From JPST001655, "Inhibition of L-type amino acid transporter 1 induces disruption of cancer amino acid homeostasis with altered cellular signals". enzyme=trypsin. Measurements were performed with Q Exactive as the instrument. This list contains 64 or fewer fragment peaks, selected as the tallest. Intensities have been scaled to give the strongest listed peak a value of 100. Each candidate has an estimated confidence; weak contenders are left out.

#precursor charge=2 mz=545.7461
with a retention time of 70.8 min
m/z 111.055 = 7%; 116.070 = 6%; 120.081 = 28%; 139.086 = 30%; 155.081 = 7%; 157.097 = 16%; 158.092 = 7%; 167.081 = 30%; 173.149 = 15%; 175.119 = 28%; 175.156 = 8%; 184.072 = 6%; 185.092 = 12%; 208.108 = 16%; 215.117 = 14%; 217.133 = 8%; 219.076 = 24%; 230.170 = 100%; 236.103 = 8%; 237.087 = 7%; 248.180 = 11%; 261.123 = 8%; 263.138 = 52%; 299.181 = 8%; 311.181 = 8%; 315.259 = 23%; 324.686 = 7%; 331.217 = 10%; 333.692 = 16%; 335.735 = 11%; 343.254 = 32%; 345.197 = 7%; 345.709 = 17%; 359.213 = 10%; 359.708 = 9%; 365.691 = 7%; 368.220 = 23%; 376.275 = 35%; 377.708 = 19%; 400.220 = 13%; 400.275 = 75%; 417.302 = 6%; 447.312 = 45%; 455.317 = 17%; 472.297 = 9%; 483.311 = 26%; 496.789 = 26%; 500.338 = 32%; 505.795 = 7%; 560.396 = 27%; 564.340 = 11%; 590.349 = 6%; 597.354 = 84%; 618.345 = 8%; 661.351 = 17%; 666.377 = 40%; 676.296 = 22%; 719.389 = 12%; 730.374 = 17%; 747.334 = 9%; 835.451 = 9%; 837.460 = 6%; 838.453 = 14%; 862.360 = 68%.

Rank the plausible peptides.
[+229.1629]-LGM[+15.9949]NS[+79.9663]PF [0.99]

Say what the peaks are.
m/z 263.138: y2
m/z 343.254: b1
m/z 400.275: b2
m/z 661.351: b4
m/z 483.311: b3-CH4SO
m/z 597.354: b4-CH4SO
m/z 730.374: b5-H3PO4
m/z 315.259: a1
m/z 120.081: immonium F
m/z 230.170: whole tag

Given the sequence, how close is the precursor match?
Against the calculated m/z of 545.7457, the error is +0.7 ppm.

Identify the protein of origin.
Transmembrane protein 94 (TMEM94, Q12767), residues 1350 to 1356.

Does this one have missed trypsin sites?
No, none.

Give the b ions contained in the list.
b1, b2 and b4.